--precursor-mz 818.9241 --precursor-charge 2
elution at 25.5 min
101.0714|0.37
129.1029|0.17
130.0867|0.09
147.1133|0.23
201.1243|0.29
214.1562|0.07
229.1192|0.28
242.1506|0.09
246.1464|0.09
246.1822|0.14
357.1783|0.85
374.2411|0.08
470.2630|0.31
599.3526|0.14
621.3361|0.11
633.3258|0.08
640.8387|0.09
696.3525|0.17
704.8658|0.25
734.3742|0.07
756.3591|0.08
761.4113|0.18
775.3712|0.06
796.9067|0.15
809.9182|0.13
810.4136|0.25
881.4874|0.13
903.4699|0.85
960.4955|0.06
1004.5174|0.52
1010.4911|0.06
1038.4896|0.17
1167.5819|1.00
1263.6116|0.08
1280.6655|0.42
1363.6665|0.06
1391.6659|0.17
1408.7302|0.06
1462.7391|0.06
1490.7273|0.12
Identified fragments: no ion series assigned
Call: unidentified
Neutral mass: 1635.834 Da

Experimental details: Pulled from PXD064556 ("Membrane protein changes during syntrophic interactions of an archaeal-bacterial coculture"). The study covers Nitratidesulfovibrio vulgaris str. Hildenborough and Methanococcus maripaludis S2. Sample details: material: whole cells; medium: CCMA medium, anaerobic, 37 °C; time: stationary phase. Protein cleavage by trypsin. Instrument and fragmentation method: Orbitrap Exploris 480, HCD.